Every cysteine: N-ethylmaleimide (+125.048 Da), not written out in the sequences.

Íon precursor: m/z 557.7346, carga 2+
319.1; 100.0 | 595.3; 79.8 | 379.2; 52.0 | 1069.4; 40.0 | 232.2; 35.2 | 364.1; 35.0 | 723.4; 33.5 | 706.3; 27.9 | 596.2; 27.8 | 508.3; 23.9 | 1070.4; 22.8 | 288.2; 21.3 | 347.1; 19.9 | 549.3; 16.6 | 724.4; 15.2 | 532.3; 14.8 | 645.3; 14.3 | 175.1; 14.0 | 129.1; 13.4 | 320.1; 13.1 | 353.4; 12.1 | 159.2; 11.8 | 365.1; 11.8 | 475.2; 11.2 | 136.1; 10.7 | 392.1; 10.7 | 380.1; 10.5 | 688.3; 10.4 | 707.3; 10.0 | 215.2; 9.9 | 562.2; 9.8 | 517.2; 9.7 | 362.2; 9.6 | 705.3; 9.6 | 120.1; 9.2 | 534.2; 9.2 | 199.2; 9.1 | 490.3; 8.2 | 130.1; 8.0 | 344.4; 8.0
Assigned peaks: y(1) +R 175.1; y(2) +G 232.2; y(3) +F 379.2; y(4) +E 508.3; y(5) +S 595.3; y(6) +Q 723.4; b(2) +CY 392.1; y(2)-NH3 215.2; y(4)-H2O 490.3; y(6)-H2O 705.3; y(6)-NH3 706.3; y(6)-H2O++ 353.4; a(2) 364.1; y(3)-NH3 or y(6)++ 362.2; imm(F) 120.1; imm(Y) 136.1; y(3) isotope 380.1; y(5) isotope 596.2; y(6)-NH3 isotope 707.3; y(6) isotope 724.4
Interpretation: CYQSEFGR (prob. 99%)
Modifications: only the fixed ones
Molecular formula: C48H67N13O16S
Calculated monoisotopic mass: 1113.4549 Da
Mass error: -0.3 ppm
Matched intensity: 54%
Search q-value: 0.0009
Source protein: Annexin A7 (ANXA7, P20073)
Observed mass: 1113.455 Da
Stretches of unproven order: C1-Y2

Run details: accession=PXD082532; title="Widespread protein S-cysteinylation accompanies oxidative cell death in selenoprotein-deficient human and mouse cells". The study covers Homo sapiens and Mus musculus. The digesting enzyme was trypsin. Spectra from Orbitrap Fusion Lumos, fragmentation method HCD. Expect fragment mass errors of up to 0.5 m/z.